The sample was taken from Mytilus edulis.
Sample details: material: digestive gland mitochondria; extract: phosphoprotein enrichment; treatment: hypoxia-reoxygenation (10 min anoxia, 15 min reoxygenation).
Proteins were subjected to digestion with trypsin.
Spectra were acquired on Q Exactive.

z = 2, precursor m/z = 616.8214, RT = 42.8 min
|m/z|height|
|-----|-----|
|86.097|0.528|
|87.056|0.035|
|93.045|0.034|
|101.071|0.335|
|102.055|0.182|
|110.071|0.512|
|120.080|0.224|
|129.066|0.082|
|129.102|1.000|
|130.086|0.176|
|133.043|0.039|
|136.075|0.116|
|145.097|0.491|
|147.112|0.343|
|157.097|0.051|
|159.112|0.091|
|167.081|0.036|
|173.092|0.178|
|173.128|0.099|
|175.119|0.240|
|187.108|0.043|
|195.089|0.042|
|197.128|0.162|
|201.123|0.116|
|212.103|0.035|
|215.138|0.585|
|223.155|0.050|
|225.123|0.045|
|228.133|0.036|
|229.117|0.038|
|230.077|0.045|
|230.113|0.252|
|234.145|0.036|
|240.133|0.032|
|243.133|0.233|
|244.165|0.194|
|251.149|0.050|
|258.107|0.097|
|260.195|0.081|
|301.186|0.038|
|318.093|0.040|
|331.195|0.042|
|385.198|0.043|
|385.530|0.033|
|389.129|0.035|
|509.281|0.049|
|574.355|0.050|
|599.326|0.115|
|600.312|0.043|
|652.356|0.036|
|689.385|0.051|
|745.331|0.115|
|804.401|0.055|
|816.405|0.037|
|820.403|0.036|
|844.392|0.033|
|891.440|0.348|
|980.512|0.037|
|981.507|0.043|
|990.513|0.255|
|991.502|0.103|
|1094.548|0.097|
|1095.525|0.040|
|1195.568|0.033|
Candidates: {"EIVSDDADKIK": 0.99}
Calculated mass: 1231.6296 Da
Mass error: -1.1 ppm
Matched intensity: 46%
Stretches of unproven order: E1-I2, A7-K9
Fragment assignments:
| m/z | ion |
|---|---|
| 129.10 | y1-18 |
| 215.14 | a2 |
| 86.10 | immonium L/I |
| 891.44 | y8 |
| 147.11 | y1 |
| 990.51 | y9 |
| 243.13 | b2 |
| 102.06 | a1 |
| 130.09 | y1-17 |
| 260.20 | y2 |
| 804.40 | y7 |
| 689.39 | y6 |
| 574.36 | y5 |
| 225.12 | b2-18 |
| 318.09 | internal-SDD |
| 389.13 | internal-SDDA |